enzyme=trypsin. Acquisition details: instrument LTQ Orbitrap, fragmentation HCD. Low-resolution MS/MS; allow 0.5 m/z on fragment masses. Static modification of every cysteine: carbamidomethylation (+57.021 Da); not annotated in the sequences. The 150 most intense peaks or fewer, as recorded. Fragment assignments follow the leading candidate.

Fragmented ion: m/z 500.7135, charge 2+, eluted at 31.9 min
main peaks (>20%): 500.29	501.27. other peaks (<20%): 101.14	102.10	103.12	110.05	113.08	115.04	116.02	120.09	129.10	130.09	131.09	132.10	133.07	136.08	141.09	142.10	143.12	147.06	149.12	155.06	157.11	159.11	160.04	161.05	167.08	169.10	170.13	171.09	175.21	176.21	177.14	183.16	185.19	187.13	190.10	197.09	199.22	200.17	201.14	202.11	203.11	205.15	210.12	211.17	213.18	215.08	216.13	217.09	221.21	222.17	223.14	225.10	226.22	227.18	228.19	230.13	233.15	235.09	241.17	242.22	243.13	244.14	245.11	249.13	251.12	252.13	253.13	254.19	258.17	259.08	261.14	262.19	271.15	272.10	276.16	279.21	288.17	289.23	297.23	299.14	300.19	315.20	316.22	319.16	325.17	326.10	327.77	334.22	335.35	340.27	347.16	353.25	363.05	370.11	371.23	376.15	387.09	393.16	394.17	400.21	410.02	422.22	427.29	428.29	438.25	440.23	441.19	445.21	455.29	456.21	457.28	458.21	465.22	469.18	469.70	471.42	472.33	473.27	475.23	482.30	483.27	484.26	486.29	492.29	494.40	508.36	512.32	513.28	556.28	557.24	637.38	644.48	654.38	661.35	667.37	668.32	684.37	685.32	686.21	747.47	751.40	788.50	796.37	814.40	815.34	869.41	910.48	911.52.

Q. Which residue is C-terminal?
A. R, that is, arginine.

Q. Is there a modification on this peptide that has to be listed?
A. Negative.

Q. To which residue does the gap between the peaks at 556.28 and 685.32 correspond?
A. A residue mass of 129.04, that of glutamate (E), matches the observed gap of 129.04.

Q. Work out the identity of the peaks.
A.
mz,ion
175.21,y1
393.16,y3
556.28,y4
685.32,y5
814.40,y6
316.22,b2
445.21,b3
157.11,y1-H2O
427.29,b3-H2O
288.17,a2
136.08,Y immonium
557.24,y4 isotope
686.21,y5 isotope
815.34,y6 isotope

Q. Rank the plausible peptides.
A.
#1 WEEYMSR (confidence 98%)

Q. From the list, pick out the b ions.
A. b2 and b3.

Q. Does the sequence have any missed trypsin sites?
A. No, none.

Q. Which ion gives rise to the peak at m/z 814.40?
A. m/z 814.40 corresponds to y6, i.e. the last 6 residues (EEYMSR), charge 1+.